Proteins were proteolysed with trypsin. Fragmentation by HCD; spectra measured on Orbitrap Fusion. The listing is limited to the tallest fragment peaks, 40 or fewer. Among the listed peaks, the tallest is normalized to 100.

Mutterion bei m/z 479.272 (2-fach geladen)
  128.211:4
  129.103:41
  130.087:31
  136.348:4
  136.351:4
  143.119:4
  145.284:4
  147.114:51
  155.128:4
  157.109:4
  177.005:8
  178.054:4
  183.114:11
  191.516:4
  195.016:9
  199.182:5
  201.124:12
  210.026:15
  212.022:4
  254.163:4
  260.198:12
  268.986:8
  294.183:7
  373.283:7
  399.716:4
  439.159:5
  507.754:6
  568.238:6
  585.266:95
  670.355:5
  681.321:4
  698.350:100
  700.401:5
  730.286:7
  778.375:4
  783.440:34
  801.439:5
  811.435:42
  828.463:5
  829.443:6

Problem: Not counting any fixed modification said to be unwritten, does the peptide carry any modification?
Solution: No reportable modification.

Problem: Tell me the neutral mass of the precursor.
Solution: 956.529 Da, i.e. (m/z − 1.00728) × 2.

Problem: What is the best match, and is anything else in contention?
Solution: RPESDLIK
Estimated probability: 0.99
Could also be: -

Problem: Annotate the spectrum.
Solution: 147.114 y1 | 260.198 y2 | 373.283 y3 | 801.439 y7 | 254.163 b2 | 585.266 b5 | 698.350 b6 | 811.435 b7 | 129.103 y1-18 | 130.087 y1-17 | 568.238 b5-17 | 681.321 b6-17 | 670.355 a6 | 783.440 a7

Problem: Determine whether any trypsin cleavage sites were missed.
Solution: It has none.